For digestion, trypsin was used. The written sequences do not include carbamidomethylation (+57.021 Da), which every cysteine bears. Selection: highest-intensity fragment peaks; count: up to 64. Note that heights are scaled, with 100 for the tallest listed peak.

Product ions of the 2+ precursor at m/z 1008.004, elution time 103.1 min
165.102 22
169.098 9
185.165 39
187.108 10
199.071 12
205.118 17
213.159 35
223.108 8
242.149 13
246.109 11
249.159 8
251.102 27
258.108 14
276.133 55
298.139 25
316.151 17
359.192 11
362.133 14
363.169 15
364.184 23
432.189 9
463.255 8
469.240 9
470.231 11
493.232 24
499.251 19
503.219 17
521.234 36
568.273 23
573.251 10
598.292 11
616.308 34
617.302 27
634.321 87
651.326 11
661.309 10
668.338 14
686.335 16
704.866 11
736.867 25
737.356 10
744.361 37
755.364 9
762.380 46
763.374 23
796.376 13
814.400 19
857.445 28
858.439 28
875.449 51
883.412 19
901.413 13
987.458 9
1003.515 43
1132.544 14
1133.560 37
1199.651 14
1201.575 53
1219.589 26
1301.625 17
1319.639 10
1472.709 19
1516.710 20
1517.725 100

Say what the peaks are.
mz,ion
205.118,y2 +VS
276.133,b2 +FQ
363.169,b3 +S
521.234,b5 +SA
634.321,b6 +I
762.380,b8 +GA
875.449,b9 +L
1003.515,b10 +Q
1132.544,b11 +E
1219.589,b12 +S
187.108,y2-H2O
463.255,y4-H2O
432.189,b4-H2O
503.219,b5-H2O
616.308,b6-H2O
617.302,b6-NH3
744.361,b8-H2O
857.445,b9-H2O
858.439,b9-NH3
1201.575,b12-H2O
1301.625,b13-NH3
1516.710,b15-H2O
1517.725,b15-NH3
185.165,internal LV-CO
213.159,internal LV
223.108,internal SY-CO
242.149,internal LQ
246.109,internal SSA
251.102,internal SY
258.108,internal QE
298.139,internal ESV-H2O
316.151,internal ESV
359.192,internal SSAI
364.184,internal SYL

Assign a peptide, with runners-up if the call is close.
FQSSAIGALQESVESYLVS [very high]

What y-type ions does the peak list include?
y2.